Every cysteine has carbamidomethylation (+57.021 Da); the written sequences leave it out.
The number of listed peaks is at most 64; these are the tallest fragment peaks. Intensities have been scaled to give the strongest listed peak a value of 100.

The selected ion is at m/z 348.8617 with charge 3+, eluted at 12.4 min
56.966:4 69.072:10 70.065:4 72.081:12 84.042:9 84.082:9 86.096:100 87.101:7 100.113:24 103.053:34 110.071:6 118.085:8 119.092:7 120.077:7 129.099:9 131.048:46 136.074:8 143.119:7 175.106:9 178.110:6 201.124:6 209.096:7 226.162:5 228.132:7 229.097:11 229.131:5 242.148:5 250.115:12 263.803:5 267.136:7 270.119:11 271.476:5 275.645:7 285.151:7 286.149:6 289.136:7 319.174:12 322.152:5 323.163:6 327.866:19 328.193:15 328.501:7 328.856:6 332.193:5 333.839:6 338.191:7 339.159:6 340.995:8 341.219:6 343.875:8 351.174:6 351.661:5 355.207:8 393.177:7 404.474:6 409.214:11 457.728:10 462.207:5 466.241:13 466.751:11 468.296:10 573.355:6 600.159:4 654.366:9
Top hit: INYWLAHK, high
Mods: none; Monoisotopic mass: 1043.5553 Da; Mass error: +7.7 ppm; Explained intensity: 32%; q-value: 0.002; Neutral mass: 1043.563 Da; Termini: one end was not made by the enzyme
Peak labels:
56.966 4 ?
69.072 10 ?
70.065 4 ?
72.081 12 ?
84.042 9 ?
84.082 9 imm. K-NH3
86.096 100 imm. L/I
87.101 7 imm. L/I 13C
100.113 24 ?
103.053 34 ?
110.071 6 imm. H
118.085 8 ?
119.092 7 ?
120.077 7 ?
129.099 9 ?
131.048 46 ?
136.074 8 imm. Y
143.119 7 ?
175.106 9 ?
178.110 6 y3++
201.124 6 ?
209.096 7 ?
226.162 5 ?
228.132 7 b2
229.097 11 ?
229.131 5 ?
242.148 5 ?
250.115 12 ?
263.803 5 ?
267.136 7 ?
270.119 11 ?
271.476 5 ?
275.645 7 ?
285.151 7 ?
286.149 6 ?
289.136 7 ?
319.174 12 y5-NH3++
322.152 5 ?
323.163 6 ?
327.866 19 ?
328.193 15 ?
328.501 7 ?
328.856 6 ?
332.193 5 ?
333.839 6 ?
338.191 7 ?
339.159 6 ?
340.995 8 ?
341.219 6 ?
343.875 8 ?
351.174 6 ?
351.661 5 ?
355.207 8 y3
393.177 7 ?
404.474 6 ?
409.214 11 y6++
457.728 10 y7-NH3++
462.207 5 ?
466.241 13 y7++
466.751 11 ?
468.296 10 y4
573.355 6 ?
600.159 4 ?
654.366 9 y5

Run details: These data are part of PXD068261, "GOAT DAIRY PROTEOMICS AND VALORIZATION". The biological material was derived from Capra hircus. Sample conditions: strain: Murciano-Granadina; material: mature milk whey; time: full lactation; method: reversed-phase LC-MS/MS, positive mode, Q-TOF. Protein cleavage by trypsin.